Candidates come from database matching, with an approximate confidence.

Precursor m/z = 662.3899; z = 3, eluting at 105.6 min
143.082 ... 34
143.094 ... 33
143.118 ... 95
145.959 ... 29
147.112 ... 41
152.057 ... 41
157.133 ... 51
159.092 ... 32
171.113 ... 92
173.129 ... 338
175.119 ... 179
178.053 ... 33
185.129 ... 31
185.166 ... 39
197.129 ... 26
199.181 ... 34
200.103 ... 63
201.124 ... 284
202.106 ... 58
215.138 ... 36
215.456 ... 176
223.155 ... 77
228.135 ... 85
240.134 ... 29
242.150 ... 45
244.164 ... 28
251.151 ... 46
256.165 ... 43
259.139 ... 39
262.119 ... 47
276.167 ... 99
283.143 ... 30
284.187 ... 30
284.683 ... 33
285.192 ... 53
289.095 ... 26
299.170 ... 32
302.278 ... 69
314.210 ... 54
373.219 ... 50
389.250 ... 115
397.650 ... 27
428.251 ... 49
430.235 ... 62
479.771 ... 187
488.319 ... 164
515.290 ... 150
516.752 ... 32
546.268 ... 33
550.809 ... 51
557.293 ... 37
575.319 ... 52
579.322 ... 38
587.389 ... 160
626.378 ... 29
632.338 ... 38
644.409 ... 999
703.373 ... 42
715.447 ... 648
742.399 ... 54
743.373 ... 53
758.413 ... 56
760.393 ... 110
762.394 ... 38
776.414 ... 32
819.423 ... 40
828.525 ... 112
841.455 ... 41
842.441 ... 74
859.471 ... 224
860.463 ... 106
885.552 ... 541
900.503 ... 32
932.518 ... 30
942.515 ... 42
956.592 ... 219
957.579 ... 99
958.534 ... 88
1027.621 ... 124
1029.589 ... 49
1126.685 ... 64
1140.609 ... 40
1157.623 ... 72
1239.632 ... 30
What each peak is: 175.12 -> y1 +R; 276.17 -> y2 +T; 389.25 -> y3 +L; 488.32 -> y4 +V; 587.39 -> y5 +V; 644.41 -> y6 +G; 715.45 -> y7 +A; 828.53 -> y8 +L; 885.55 -> y9 +G; 956.59 -> y10 +A; 1027.62 -> y11 +A; 1126.69 -> y12 +V; 201.12 -> b2 +TV; 314.21 -> b3 +I; 428.25 -> b4 +N; 575.32 -> b5 +F; 632.34 -> b6 +G; 703.37 -> b7 +A; 760.39 -> b8 +G; 859.47 -> b9 +V; 958.53 -> b10 +V; 1157.62 -> b13 +AAG; 259.14 -> y2-NH3; 285.19 -> y5-H2O++; 742.40 -> b8-H2O; 743.37 -> b8-NH3; 841.46 -> b9-H2O; 842.44 -> b9-NH3; 1140.61 -> b13-NH3; 173.13 -> a2; 143.08 -> AA internal; 143.12 -> VA-CO internal; 157.13 -> LA-CO internal; 171.11 -> VA internal; 185.13 -> LA internal; 197.13 -> LT-H2O internal; 200.10 -> AAG internal; 215.14 -> LT internal; 228.14 -> IN internal; 242.15 -> VAA internal; 256.17 -> GVV internal; 262.12 -> NF internal; 299.17 -> VAAG internal
Suggested sequence: TVINFGAGVVAAGLAGVVLTR (99%)
Modifications: none
Chemical formula: C90H153N25O25
Monoisotopic mass: 1984.1469 Da
Precursor mass error: +0.5 ppm
Bonds covered: 19 of 20
Protein's organism: Ectocarpus siliculosus
Neutral mass: 1984.148 Da
Order not shown by the fragments: T1-V2

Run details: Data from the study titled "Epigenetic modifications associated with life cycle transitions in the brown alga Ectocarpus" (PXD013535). The sample is from Ectocarpus siliculosus. Sample conditions: strain: Ec32; material: histones from isolated nuclei; extract: acid-extracted histones, SDS-PAGE gel band, protease digest. enzyme=trypsin. Acquisition details: instrument Q Exactive HF-X, fragmentation HCD.